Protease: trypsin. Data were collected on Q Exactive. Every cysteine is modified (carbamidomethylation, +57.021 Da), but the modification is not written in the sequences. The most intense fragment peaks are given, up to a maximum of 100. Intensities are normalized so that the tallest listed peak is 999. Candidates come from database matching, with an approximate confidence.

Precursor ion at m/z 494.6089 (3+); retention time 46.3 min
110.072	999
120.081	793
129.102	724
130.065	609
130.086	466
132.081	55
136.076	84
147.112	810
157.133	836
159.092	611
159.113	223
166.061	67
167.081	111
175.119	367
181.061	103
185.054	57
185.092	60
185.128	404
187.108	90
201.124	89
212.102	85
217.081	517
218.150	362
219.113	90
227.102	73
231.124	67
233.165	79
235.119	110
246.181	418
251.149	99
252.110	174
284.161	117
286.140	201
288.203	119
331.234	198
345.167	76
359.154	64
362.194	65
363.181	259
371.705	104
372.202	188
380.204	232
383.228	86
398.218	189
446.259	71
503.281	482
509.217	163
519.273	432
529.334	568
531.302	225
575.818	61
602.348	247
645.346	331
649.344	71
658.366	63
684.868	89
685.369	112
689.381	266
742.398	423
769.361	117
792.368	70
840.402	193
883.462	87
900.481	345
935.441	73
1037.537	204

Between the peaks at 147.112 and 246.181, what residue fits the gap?
The match is valine (V): gap 99.069, residue mass 99.068.

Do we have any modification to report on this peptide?
No, none.

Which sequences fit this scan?
LAFLHNQEPSVVK, 0.99

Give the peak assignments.
y1 = 147.112; y2 = 246.181; y5 = 529.334; y6 = 658.366; y8 = 900.481; y9 = 1037.537; y9²⁺ = 519.273; y10²⁺ = 575.818; y11²⁺ = 649.344; y12²⁺ = 684.868; b2 = 185.128; y1-H2O = 129.102; y1-NH3 = 130.086; y8-NH3 = 883.462; a2 = 157.133; internal SV-CO = 159.113; internal PS-H2O = 167.081; internal PS = 185.092; internal SV = 187.108; internal AF = 219.113; internal EP = 227.102; internal LH = 251.149; internal HN = 252.110; internal PSV = 284.161; internal PSVV = 383.228; internal FLH = 398.218; Imm-H = 110.072; Imm-F = 120.081; y12²⁺ 13C = 685.369

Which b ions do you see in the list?
b2.

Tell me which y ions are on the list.
y1, y2, y5, y6, y8, y9, y10, y11 and y12.

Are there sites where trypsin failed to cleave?
Count: 0.

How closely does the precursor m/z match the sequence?
The calculated m/z equals 494.6085; accordingly, the error equals +0.7 ppm.